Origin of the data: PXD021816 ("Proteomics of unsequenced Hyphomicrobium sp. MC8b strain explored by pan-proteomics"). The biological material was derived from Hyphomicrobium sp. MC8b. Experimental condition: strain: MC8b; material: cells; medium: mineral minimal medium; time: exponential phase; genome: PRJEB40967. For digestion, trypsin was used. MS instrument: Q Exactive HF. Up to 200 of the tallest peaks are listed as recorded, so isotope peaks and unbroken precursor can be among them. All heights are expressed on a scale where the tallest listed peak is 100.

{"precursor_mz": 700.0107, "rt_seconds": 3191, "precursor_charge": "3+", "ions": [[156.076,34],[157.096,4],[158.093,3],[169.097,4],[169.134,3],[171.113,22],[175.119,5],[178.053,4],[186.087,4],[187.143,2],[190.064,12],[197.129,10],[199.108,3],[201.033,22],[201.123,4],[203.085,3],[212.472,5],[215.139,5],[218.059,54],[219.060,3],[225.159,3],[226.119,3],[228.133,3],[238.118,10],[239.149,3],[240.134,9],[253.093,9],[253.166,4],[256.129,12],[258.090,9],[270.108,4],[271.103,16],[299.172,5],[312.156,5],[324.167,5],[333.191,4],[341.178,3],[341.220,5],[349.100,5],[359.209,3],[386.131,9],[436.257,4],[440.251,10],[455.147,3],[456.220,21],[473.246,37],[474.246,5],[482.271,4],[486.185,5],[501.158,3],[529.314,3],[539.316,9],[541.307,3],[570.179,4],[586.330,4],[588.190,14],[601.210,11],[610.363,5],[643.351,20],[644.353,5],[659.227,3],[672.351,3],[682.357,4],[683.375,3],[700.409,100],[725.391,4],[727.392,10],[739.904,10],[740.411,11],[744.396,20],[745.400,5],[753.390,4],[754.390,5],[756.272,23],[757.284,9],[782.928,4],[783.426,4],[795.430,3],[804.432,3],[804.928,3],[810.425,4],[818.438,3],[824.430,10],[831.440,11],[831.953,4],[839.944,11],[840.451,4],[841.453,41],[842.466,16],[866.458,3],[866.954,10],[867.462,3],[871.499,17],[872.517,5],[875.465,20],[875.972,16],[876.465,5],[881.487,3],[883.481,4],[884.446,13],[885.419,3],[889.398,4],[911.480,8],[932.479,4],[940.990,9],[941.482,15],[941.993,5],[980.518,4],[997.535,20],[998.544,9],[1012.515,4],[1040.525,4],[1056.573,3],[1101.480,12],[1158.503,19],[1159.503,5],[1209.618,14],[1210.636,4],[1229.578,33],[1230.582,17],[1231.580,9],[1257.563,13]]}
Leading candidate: GC[+57.0215]MAAELRPDGVPTGLPSRN (99%)
Modifications: carbamidomethylation on C2; Chemical formula: C86H144N28O29S2; Monoisotopic mass: 2097.0095 Da; Intensity explained: 52%; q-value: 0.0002
Annotation: 473.246 = y4; 586.330 = y5; 643.351 = y6; 744.396 = y7; 841.453 = y8; 997.535 = y10; 1209.618 = y12; 683.375 = y13 2+; 739.904 = y14 2+; 804.432 = y15 2+; 839.944 = y16 2+; 875.465 = y17 2+; 940.990 = y18 2+; 218.059 = b2; 349.100 = b3; 889.398 = b8; 1101.480 = b10; 1158.503 = b11; 1257.563 = b12; 456.220 = y4-NH3; 824.430 = y8-NH3; 980.518 = y10-NH3; 795.430 = y15-H2O 2+; 831.440 = y16-NH3 2+; 866.458 = y17-H2O 2+; 866.954 = y17-NH3 2+; 932.479 = y18-NH3 2+; 190.064 = a2; 1229.578 = a12; 157.096 = internal GV; 169.134 = internal VP-CO; 171.113 = internal GL; 197.129 = internal VP; 199.108 = internal PT; 203.085 = internal MA; 238.118 = internal PTG-H2O; 256.129 = internal PTG; 270.108 = internal PDG; 482.271 = internal LRPD; 219.060 = b2 M+1; 474.246 = y4 M+1; 644.353 = y6 M+1; 740.411 = y14 2+ M+1; 745.400 = y7 M+1; 804.928 = y15 2+ M+1; 840.451 = y16 2+ M+1; 867.462 = y17-NH3 2+ M+1; 875.972 = y17 2+ M+1; 998.544 = y10 M+1; 1159.503 = b11 M+1; 1230.582 = a12 M+1; 1231.580 = a12 M+2